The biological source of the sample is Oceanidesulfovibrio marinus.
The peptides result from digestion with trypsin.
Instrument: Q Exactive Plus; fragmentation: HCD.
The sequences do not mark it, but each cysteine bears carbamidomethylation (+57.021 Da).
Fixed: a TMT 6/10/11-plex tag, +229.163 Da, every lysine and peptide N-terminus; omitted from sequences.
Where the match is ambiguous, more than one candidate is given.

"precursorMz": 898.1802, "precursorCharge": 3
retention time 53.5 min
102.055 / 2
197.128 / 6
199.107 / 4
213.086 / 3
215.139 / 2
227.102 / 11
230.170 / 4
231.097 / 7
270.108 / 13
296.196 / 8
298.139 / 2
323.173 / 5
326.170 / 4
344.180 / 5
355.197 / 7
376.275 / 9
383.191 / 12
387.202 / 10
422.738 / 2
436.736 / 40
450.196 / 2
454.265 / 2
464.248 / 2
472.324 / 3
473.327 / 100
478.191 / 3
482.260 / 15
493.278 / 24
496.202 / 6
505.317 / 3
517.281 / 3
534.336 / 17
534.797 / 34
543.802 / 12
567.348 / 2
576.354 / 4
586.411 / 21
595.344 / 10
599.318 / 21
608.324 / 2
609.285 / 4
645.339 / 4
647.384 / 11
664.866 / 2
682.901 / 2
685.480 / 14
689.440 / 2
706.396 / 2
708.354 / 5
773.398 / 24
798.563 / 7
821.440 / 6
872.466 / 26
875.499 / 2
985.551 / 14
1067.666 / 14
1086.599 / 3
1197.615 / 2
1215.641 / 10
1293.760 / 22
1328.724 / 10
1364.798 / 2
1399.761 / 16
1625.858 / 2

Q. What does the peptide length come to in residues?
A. Residues: 22.

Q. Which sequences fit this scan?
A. GTEGAQVITELAPEPGDIVIPK (very strong)

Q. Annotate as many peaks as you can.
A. E immonium 102.055 | int IT-H2O 197.128 | int PE-CO 199.107 | int TE-H2O 213.086 | int IT 215.139 | int PE 227.102 | whole tag 230.170 | int TE 231.097 | int PGD 270.108 | int APE 298.139 | int ITE-H2O 326.170 | int ITE 344.180 | y1 376.275 | int PGDI 383.191 | y2 473.327 | int PGDIV 482.260 | int PEPGD 496.202 | b3 517.281 | y8^2 534.336 | y3 586.411 | int PGDIVI 595.344 | int PEPGDI 609.285 | b5 645.339 | y10^2 647.384 | y11^2 682.901 | y4 685.480 | b6 773.398 | y5 798.563 | b7 872.466 | b8 985.551 | y8 1067.666 | b9 1086.599 | b10 1215.641 | y10 1293.760 | b11 1328.724 | y11 1364.798 | b12 1399.761 | b14 1625.858

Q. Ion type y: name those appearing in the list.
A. y1, y2, y3, y4, y5, y8, y10 and y11.

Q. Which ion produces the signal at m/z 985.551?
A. The ion observed at m/z 985.551 is b8. It represents the first 8 residues (GTEGAQVI), charge 1+.

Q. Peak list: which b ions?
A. b3, b5, b6, b7, b8, b9, b10, b11, b12 and b14.